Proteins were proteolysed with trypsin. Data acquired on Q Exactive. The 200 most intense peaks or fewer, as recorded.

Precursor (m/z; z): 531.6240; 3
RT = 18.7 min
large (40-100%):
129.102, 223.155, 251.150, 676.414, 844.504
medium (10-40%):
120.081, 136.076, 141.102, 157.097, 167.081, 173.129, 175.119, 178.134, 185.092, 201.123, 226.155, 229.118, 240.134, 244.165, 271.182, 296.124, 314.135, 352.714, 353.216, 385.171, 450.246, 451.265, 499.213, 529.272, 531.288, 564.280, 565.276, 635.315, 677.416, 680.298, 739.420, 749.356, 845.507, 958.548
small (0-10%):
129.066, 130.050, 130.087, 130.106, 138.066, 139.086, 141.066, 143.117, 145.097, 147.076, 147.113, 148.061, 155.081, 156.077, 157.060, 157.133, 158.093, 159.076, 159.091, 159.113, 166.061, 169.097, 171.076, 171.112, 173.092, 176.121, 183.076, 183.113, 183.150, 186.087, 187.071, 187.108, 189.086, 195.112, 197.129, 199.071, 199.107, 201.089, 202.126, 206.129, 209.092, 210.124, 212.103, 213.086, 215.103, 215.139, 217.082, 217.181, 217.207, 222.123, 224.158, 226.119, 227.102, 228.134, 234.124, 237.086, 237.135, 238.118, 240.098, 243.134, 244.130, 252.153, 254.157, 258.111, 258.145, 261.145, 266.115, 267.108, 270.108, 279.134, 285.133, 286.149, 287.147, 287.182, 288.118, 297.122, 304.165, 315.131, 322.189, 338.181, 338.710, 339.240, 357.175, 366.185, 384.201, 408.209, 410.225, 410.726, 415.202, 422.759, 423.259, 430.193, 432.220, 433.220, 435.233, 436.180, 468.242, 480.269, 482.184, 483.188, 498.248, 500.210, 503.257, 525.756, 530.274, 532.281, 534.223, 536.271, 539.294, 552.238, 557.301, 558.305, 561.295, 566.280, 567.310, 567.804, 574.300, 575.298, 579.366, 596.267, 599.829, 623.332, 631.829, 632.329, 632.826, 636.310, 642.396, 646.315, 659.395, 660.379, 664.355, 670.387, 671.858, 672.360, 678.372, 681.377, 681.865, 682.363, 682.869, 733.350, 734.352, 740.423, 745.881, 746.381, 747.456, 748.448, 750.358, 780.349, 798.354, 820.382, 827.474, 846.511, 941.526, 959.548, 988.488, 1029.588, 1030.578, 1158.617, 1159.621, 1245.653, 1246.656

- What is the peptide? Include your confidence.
  * HLPSEANPAPKIYR, 0.99

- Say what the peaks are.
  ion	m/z
a2	223.155
b2	251.150
y5	676.414
y7	844.504
y1	175.119
b7	749.356
y7 13C	845.507
y5 13C	677.416
PSEAN internal	499.213
PSEA internal	385.171
y8	958.548
PSE-H2O internal	296.124
PSE internal	314.135
imm Y	136.076
y3	451.265
b5	564.280
b6	635.315
y9	1029.588
b7 13C	750.358
y6	747.456
y5-NH3	659.395
b2 13C	252.153
a2 13C	224.158
y8 13C	959.548
y11	1245.653
y1-NH3	158.093
y2	338.181
SEA internal	288.118
y5^2+	338.710
y7 13C2	846.511
y4	579.366
y7^2+	422.759
y11^2+	623.332
y12^2+	671.858
y7-NH3	827.474
y10	1158.617
EAN-H2O internal	297.122
PKI internal	339.240
y11 13C	1246.656
b4	435.233
SEA-H2O internal	270.108
y8-NH3	941.526
PSEANP internal	596.267
b8-NH3^2+	415.202
y7^2+ 13C	423.259
y12^2+ 13C	672.360
EAN internal	315.131
y10 13C	1159.621
y1 13C	176.121

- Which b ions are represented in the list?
  b2, b4, b5, b6 and b7.

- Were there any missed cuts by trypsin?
  Yes: after K11 (1 in all).

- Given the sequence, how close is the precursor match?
  The error is +1.9 ppm relative to the theoretical m/z of 531.6230.